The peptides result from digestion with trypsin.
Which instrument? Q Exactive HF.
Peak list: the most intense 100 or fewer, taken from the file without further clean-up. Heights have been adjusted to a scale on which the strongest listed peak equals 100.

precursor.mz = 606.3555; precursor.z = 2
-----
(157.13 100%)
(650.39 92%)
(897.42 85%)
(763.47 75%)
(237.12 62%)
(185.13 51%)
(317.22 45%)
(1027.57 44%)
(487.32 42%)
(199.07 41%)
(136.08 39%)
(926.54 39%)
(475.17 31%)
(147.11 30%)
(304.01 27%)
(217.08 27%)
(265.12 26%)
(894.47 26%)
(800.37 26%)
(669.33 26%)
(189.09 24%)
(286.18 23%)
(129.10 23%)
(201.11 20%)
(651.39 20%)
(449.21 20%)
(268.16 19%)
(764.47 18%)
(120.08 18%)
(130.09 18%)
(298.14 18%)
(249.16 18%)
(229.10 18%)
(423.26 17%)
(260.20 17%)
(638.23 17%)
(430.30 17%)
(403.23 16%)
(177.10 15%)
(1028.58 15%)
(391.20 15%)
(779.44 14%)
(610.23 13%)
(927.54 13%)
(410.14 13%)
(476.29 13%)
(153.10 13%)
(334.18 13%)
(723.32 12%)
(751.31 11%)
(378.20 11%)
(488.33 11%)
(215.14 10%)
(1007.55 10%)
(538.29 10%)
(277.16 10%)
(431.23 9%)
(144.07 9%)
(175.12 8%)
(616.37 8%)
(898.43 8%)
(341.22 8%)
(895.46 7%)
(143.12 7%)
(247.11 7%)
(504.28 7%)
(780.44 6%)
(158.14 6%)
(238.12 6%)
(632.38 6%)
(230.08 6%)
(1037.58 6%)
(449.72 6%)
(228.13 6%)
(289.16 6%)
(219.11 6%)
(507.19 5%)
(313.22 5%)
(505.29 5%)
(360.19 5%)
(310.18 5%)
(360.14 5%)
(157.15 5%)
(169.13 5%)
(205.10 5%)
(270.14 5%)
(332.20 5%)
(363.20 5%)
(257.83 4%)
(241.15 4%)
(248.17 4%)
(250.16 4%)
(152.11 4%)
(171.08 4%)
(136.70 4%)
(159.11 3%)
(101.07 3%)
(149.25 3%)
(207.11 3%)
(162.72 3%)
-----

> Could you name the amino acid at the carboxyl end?
K = lysine.

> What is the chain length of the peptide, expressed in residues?
Length: 11 residues.

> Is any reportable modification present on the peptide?
The answer is no.

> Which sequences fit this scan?
ALTYIYGIGLK (0.99)

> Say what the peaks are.
y1: 147.11
y2: 260.20
y3: 317.22
y4: 430.30
y5: 487.32
y6: 650.39
y7: 763.47
y8: 926.54
y9: 1027.57
b2: 185.13
b3: 286.18
y1-H2O: 129.10
y1-NH3: 130.09
b3-H2O: 268.16
b4-H2O: 431.23
a2: 157.13
int. LT: 215.14
int. GIG: 228.13
int. TY-CO: 237.12
int. TY-H2O: 247.11
int. YI-CO: 249.16
int. TY: 265.12
int. YI: 277.16
int. IYG: 334.18
int. GIGL: 341.22
int. LTY-H2O: 360.19
int. LTY: 378.20
int. YGIG: 391.20
Y immonium: 136.08
a2 isotope: 158.14
int. TY-CO isotope: 238.12
y5 isotope: 488.33
y6 isotope: 651.39
y7 isotope: 764.47
y8 isotope: 927.54
y9 isotope: 1028.58

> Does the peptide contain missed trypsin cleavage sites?
There are none.

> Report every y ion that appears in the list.
y1, y2, y3, y4, y5, y6, y7, y8 and y9.